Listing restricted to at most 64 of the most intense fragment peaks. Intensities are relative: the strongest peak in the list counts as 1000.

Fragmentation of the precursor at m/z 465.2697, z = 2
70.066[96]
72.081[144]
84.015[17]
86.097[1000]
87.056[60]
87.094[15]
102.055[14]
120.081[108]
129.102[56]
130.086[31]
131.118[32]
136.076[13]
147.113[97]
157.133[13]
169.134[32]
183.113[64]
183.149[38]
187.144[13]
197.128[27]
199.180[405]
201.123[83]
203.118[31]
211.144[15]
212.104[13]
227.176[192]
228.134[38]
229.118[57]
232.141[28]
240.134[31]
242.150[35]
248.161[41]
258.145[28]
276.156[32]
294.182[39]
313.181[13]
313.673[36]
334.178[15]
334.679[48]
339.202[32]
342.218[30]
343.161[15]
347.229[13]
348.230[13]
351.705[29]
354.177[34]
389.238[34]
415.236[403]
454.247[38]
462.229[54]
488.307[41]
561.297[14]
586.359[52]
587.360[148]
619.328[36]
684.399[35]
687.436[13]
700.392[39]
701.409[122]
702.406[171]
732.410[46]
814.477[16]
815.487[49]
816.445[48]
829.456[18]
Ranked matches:
#1 LDNVVLEK [near certain]
Modifications: none; Elemental formula: C41H72N10O14; Matched intensity: 39%; Cleavages seen: 7 of 7; Protein: Glutamate synthase [NADH] (PSYICH_LOCUS5645, A0A9P0GCQ0); Precursor neutral mass: 928.525 Da; Residues the ladder does not order: none
Peak annotations:
72.081  imm. V
86.097  imm. L/I
87.056  imm. N
102.055  imm. E
129.102  y1-H2O
130.086  y1-NH3
147.113  y1
201.123  a2
229.118  b2
258.145  y2-H2O
276.156  y2
343.161  b3
389.238  y3
488.307  y4
684.399  y6-NH3
816.445  y7

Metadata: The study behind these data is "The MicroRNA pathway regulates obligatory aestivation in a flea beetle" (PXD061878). This sample is of Psylliodes chrysocephalus origin. The enzyme used for digestion was trypsin. Fragmentation: HCD; instrument: Q Exactive.